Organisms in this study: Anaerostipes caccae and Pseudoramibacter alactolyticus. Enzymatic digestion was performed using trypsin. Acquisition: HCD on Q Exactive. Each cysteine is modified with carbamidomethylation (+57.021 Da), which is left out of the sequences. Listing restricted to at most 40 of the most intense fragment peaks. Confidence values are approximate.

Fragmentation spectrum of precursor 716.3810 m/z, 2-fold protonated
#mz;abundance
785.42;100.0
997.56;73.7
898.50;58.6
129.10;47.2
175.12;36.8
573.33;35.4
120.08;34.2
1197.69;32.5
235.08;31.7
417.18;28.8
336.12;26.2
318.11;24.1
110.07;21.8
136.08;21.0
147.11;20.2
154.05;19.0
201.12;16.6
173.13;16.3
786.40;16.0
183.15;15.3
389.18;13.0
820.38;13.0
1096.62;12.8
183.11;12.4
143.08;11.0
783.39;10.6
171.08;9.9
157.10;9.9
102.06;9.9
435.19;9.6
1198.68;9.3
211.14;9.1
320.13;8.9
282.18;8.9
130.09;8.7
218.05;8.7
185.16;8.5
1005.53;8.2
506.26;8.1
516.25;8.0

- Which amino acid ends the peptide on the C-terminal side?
  Arginine (R)

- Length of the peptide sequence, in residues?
  Its length is 13 residues.

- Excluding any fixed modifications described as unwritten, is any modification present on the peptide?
  Yes, the peptide carries oxidation on M2.

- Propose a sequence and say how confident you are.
  1. SM[Oxidation]TVVLPDGEIVR 0.99

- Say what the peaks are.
  785.42 → y7
997.56 → y9
898.50 → y8
175.12 → y1
573.33 → y5
1197.69 → y11
235.08 → b2
417.18 → b4-H2O
336.12 → b3
318.11 → b3-H2O
201.12 → int. TV
173.13 → int. TV-CO
183.15 → int. LP-CO
1096.62 → y10
183.11 → int. TV-H2O
171.08 → b2-CH4SO
102.06 → imm E
435.19 → b4
211.14 → int. LP
516.25 → b5-H2O

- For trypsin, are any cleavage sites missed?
  Zero missed sites.

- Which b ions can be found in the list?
  b2, b3 and b4.